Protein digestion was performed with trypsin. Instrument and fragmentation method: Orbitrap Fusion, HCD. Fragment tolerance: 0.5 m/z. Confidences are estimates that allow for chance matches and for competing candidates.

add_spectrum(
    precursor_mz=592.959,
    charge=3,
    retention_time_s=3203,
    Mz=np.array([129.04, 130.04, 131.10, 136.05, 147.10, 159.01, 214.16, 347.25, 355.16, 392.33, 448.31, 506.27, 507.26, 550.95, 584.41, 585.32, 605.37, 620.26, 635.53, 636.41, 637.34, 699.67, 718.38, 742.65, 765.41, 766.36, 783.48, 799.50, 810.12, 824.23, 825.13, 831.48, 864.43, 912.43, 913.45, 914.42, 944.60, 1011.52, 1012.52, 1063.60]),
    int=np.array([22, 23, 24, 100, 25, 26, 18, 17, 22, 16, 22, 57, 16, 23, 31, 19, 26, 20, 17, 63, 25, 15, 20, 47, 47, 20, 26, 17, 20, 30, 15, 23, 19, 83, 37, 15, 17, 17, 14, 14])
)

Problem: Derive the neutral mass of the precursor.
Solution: A neutral mass of 1775.855 Da follows from (m/z − 1.00728) × 3.

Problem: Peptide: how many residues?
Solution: It has 16 residues.

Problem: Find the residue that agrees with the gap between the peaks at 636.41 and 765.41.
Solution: Difference 129.00, in line with glutamate (E) (residue mass 129.04).

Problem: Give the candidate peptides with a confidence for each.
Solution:
1. [Carbamyl]-SYGRPPPDVEGMTSLK - very likely

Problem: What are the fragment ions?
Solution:
| m/z | ion |
|---|---|
| 147.10 | y1 |
| 347.25 | y3 |
| 448.31 | y4 |
| 636.41 | y6 |
| 765.41 | y7 |
| 864.43 | y8 |
| 742.65 | y14²⁺ |
| 824.23 | y15²⁺ |
| 131.10 | b1 |
| 129.04 | y1-H2O |
| 136.05 | imm Y |
| 637.34 | y6 isotope |
| 766.36 | y7 isotope |

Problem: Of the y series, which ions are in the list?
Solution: y1, y3, y4, y6, y7, y8, y14 and y15.

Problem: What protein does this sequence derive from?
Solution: Serine/arginine-rich splicing factor 2 (Srsf2, Q62093), residues 2 to 17.